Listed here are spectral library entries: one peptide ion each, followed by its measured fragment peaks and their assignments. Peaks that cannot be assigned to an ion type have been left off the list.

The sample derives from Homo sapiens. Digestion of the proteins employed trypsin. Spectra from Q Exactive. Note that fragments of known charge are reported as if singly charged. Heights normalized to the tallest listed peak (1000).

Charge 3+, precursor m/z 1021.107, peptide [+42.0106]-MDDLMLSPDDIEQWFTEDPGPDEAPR
Peak: 146.062 / 25 a1+
Peak: 159.090 / 24 imm W
Peak: 174.057 / 146 b1+
Peak: 175.118 / 18 y1+
Peak: 213.085 / 14 internal PD
Peak: 272.170 / 63 y2+
Peak: 289.084 / 21 b2+
Peak: 328.112 / 65 internal PDD
Peak: 343.207 / 29 y3+
Peak: 344.142 / 21 internal DDL
Peak: 346.119 / 16 internal TED
Peak: 404.109 / 350 b3+
Peak: 413.203 / 22 internal LSPD
Peak: 419.704 / 60 y8++
Peak: 472.250 / 73 y4+
Peak: 489.199 / 121 a4+
Peak: 517.193 / 659 b4+
Peak: 648.230 / 244 b5+
Peak: 684.329 / 35 y6+
Peak: 698.297 / 26 internal PDDIEQ
Peak: 741.343 / 27 y7+
Peak: 838.400 / 1000 y8+
Peak: 848.355 / 22 b7+
Peak: 953.422 / 124 y9+
Peak: 1082.466 / 36 y10+
Peak: 1183.515 / 263 y11+
Peak: 1330.581 / 250 y12+
Peak: 1516.664 / 145 y13+
Confidence in the match: 99%

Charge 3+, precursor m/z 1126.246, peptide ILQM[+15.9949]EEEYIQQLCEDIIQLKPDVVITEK
Peak: 199.180 / 201 a2+
Peak: 227.175 / 164 b2+
Peak: 242.149 / 128 internal LQ
Peak: 276.100 / 84 internal QM[+15.9949]
Peak: 276.154 / 103 y2+
Peak: 277.085 / 76 internal M[+15.9949]E
Peak: 312.152 / 61 internal PDV
Peak: 348.085 / 38 internal CED
Peak: 355.232 / 305 b3+
Peak: 377.201 / 174 y3+
Peak: 461.169 / 87 internal LCED
Peak: 490.285 / 143 y4+
Peak: 502.268 / 79 b4+
Peak: 589.355 / 72 y5+
Peak: 688.426 / 72 y6+
Peak: 760.346 / 41 b6+
Peak: 870.496 / 38 y15++
Peak: 889.395 / 141 b7+
Peak: 900.499 / 812 y8+
Peak: 1028.593 / 446 y9+
Peak: 1050.853 / 179 y26+++
Peak: 1052.446 / 171 b8+
Peak: 1141.677 / 245 y10+
Peak: 1165.537 / 97 b9+
Peak: 1244.686 / 228 y21++
Peak: 1252.717 / 79 y11-NH3+
Peak: 1269.733 / 297 y11+
Peak: 1293.611 / 40 b10+
Peak: 1300.690 / 43 y22-NH3++
Peak: 1309.199 / 189 y22++
Peak: 1382.828 / 271 y12+
Peak: 1495.905 / 101 y13+
Peak: 1566.775 / 201 y26-H2O++
Peak: 1842.987 / 434 y16+
Peak: 1956.073 / 246 y17+
Peak: 2084.118 / 464 y18+
Peak: 2195.164 / 616 y19-NH3+
Peak: 2212.177 / 940 y19+
Peak: 2325.269 / 1000 y20+
Peak: 2488.319 / 828 y21+
Peak: 2875.434 / 608 y24+
Peak: 3132.527 / 943 y26-H2O+
Confidence in the match: 99%

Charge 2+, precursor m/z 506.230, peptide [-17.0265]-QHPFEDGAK
Peak: 147.112 / 289 y1+
Peak: 200.137 / 26 y2-H2O+
Peak: 201.122 / 152 y2-NH3+
Peak: 221.103 / 640 a2+
Peak: 244.093 / 32 internal DGA
Peak: 249.098 / 708 b2+
Peak: 275.171 / 154 y3+
Peak: 374.169 / 34 internal PFE
Peak: 390.196 / 54 y4+
Peak: 489.194 / 68 internal PFED
Peak: 519.241 / 70 y5+
Peak: 666.304 / 173 y6+
Peak: 763.357 / 1000 y7+
Confidence in the match: 99%

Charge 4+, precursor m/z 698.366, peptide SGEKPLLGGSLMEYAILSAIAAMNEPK
Peak: 145.059 / 24 b2+
Peak: 157.133 / 63 internal AI-CO
Peak: 185.127 / 73 internal AI
Peak: 244.166 / 340 y2+
Peak: 246.090 / 32 internal MN
Peak: 261.088 / 57 internal ME
Peak: 343.196 / 46 internal SAIA
Peak: 355.196 / 73 y3-H2O+
Peak: 424.151 / 68 internal MEY
Peak: 454.744 / 50 b10-H2O++
Peak: 463.748 / 38 b10++
Peak: 487.250 / 115 y4+
Peak: 495.193 / 64 internal MEYA
Peak: 511.289 / 41 b11-H2O++
Peak: 612.334 / 169 b6+
Peak: 618.288 / 253 y5+
Peak: 650.328 / 63 b13++
Peak: 689.330 / 691 y6+
Peak: 725.416 / 280 b7+
Peak: 758.382 / 44 b15-H2O++
Peak: 760.359 / 1000 y7+
Peak: 767.377 / 141 b15++
Peak: 839.460 / 53 b9+
Peak: 873.449 / 357 y8+
Peak: 908.478 / 280 b10-H2O+
Peak: 926.491 / 511 b10+
Peak: 944.490 / 165 y9+
Peak: 1031.508 / 451 y10+
Peak: 1039.576 / 195 b11+
Peak: 1144.602 / 234 y11+
Confidence in the match: 99%

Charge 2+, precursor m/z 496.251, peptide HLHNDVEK
Peak: 147.112 / 87 y1+
Peak: 223.155 / 168 a2+
Peak: 251.150 / 167 b2+
Peak: 258.143 / 64 y2-H2O+
Peak: 276.154 / 29 y2+
Peak: 367.133 / 23 internal HND
Peak: 370.198 / 19 b3-H2O+
Peak: 375.223 / 31 y3+
Peak: 466.201 / 24 internal HNDV
Peak: 487.241 / 63 p-H2O++
Peak: 604.290 / 27 y5+
Peak: 617.279 / 184 b5+
Peak: 716.342 / 19 b6+
Peak: 741.352 / 292 y6+
Peak: 845.393 / 22 b7+
Peak: 854.433 / 55 y7+
Peak: 991.486 / 1000 p+
Confidence in the match: 99%

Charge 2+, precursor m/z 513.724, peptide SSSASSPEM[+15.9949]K
Peak: 147.076 / 190 a2+
Peak: 147.112 / 227 y1+
Peak: 175.070 / 321 b2+
Peak: 244.092 / 395 b3-H2O+
Peak: 315.129 / 300 b4-H2O+
Peak: 417.686 / 186 y8-H2O++
Peak: 505.212 / 206 p-NH3++
Peak: 520.241 / 1000 y4+
Peak: 607.271 / 358 y5+
Peak: 630.306 / 267 y6-CH4SO+
Peak: 694.310 / 910 y6+
Peak: 765.338 / 239 y7+
Confidence in the match: 99%